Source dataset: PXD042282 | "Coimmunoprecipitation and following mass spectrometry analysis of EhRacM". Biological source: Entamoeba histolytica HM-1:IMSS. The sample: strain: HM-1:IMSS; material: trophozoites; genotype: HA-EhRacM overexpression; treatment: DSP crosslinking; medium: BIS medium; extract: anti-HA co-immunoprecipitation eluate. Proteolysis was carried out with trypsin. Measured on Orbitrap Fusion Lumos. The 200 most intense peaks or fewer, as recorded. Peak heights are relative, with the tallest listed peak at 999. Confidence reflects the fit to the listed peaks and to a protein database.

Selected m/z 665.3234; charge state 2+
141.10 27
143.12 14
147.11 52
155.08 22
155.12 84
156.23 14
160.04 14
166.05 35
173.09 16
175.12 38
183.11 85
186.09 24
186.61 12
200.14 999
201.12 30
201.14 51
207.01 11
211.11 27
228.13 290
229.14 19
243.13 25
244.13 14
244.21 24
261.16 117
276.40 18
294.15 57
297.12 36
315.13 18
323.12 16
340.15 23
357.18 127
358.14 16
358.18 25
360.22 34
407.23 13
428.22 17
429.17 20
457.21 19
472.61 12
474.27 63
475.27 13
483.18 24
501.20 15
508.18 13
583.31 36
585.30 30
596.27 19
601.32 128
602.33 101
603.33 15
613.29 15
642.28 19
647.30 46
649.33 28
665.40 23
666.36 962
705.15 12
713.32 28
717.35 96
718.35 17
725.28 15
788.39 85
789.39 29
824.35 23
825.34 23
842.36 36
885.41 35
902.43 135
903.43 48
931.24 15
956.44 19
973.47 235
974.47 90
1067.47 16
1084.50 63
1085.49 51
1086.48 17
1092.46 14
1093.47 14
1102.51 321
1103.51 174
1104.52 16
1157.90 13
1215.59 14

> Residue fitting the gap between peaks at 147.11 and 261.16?
Gap of 114.05 observed, consistent with residue mass 114.04 for asparagine (N).

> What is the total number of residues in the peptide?
The peptide has 12 residues.

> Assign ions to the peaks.
m/z 147.11: y1 +K
m/z 261.16: y2 +N
m/z 360.22: y3 +V
m/z 474.27: y4 +N
m/z 717.35: y6 +DQ
m/z 788.39: y7 +A
m/z 902.43: y8 +N
m/z 973.47: y9 +A
m/z 1102.51: y10 +E
m/z 1215.59: y11 +I
m/z 228.13: b2 +NI
m/z 357.18: b3 +E
m/z 428.22: b4 +A
m/z 613.29: b6 +NA
m/z 244.13: y2-NH3
m/z 585.30: y5-NH3
m/z 885.41: y8-NH3
m/z 956.44: y9-NH3
m/z 1084.50: y10-H2O
m/z 211.11: b2-NH3
m/z 340.15: b3-NH3
m/z 596.27: b6-NH3
m/z 200.14: a2
m/z 186.09: int. AN
m/z 243.13: int. IE
m/z 297.12: int. EAN-H2O
m/z 315.13: int. EAN
m/z 358.14: int. DQN
m/z 429.17: int. NADQ
m/z 457.21: int. DQNV
m/z 201.14: a2 isotope
m/z 229.14: b2 isotope
m/z 358.18: b3 isotope
m/z 475.27: y4 isotope
m/z 718.35: y6 isotope
m/z 789.39: y7 isotope
m/z 903.43: y8 isotope
m/z 974.47: y9 isotope
m/z 1103.51: y10 isotope
m/z 1104.52: y10 2nd isotope

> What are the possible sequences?
NIEANADQNVNK
Conf.: confident

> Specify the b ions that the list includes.
b2, b3, b4 and b6.